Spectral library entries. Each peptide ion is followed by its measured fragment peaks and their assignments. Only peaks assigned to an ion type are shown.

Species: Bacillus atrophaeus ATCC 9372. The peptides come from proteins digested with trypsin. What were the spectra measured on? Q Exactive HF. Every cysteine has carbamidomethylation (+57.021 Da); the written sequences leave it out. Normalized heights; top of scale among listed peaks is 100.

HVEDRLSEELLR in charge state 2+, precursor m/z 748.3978
739.888 / 100 <prec-NH3²⁺>
565.813 / 84 <y9²⁺>
110.071 / 72 <Imm-H>
209.139 / 64 <a2>
175.119 / 62 <y1>
508.297 / 61 <y8²⁺>
1242.628 / 51 <y10-NH3>
530.326 / 47 <y4>
1321.677 / 39 <b11>
401.284 / 37 <y3>
237.133 / 35 <b2>
1341.688 / 30 <y11-NH3>
1208.594 / 24 <b10>
Match confidence: confident, 99%

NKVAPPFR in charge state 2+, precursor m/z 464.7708
587.329 / 100 <y5>
686.397 / 91 <y6>
84.081 / 86 <Imm-K-NH3>
516.292 / 59 <y4>
226.117 / 42 <b2-NH3>
342.212 / 37 <b3>
243.144 / 36 <b2>
175.118 / 25 <y1>
70.066 / 24 <Imm-P>
72.081 / 24 <Imm-V>
324.203 / 23 <b3-H2O>
198.123 / 18 <b4-H2O²⁺>
Match confidence: confident, 99%

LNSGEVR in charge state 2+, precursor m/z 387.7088
86.097 / 100 <Imm-L/I>
547.284 / 24 <y5>
274.187 / 15 <y2>
175.119 / 13 <y1>
228.135 / 12 <b2>
211.107 / 9 <b2-NH3>
644.296 / 6 <y6-NH3>
460.250 / 6 <y4>
661.329 / 5 <y6>
257.160 / 4 <y2-NH3>
200.139 / 3 <a2>
72.081 / 3 <Imm-V>
403.227 / 3 <y3>
298.140 / 3 <b3-NH3>
Match confidence: confident, 99%

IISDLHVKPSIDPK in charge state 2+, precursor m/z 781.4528
244.165 / 100 <y2>
1318.731 / 37 <b12>
778.443 / 30 <b7>
226.154 / 19 <y2-H2O>
129.102 / 18 <y1-H2O>
679.372 / 17 <b6>
656.361 / 16 <y6>
199.180 / 16 <a2>
784.457 / 13 <y7>
147.113 / 11 <y1>
883.518 / 11 <y8>
429.233 / 10 <b4>
1020.576 / 9 <y9>
541.295 / 8 <y5-H2O>
659.869 / 8 <b12²⁺>
906.524 / 8 <b8>
227.176 / 6 <b2>
Match confidence: confident, 99%